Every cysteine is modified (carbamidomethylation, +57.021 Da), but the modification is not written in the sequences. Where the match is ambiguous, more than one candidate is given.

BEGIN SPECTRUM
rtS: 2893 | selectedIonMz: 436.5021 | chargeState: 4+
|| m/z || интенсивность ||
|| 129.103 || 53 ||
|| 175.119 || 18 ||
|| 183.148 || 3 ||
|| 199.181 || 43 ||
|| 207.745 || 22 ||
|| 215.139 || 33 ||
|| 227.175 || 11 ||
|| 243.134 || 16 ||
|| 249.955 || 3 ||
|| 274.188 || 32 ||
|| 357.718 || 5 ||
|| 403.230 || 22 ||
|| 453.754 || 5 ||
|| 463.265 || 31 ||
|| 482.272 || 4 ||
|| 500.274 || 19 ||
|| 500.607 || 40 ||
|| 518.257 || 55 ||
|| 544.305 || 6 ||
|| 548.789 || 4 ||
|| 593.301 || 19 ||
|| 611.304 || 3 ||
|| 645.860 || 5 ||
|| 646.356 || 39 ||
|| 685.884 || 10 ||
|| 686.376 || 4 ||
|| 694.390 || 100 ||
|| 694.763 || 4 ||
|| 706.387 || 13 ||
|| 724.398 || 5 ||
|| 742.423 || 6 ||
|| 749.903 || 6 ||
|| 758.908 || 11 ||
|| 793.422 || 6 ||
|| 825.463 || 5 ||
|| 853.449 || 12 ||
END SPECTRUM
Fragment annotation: 175.12 = y1, 274.19 = y2, 403.23 = y3, 518.26 = y4, 646.36 = y5, 793.42 = y6, 453.75 = y7 2+, 645.86 = y10 2+, 694.39 = y11 2+, 463.27 = y11 3+, 758.91 = y12 2+, 227.18 = b2, 685.88 = y11-NH3 2+, 749.90 = y12-H2O 2+, 199.18 = a2, 215.14 = int(LE-CO), 243.13 = int(LE), 482.27 = int(PLRD), 742.42 = int(PLRDLF)
Interpretation: LLEPLRDLFKDEVR
Match confidence: confident
Alternatives: n/a
Mods: none; Theoretical neutral mass: 1741.9727 Da; Cleavages seen: 10 of 13; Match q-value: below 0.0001; Precursor neutral mass: 1741.979 Da

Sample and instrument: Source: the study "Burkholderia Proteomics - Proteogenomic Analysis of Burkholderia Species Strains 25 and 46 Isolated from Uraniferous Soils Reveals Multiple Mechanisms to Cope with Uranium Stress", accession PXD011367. Sample from Burkholderia sp. H5.7(2011). Peptides were generated by digestion with trypsin. The peptides were measured on Q Exactive.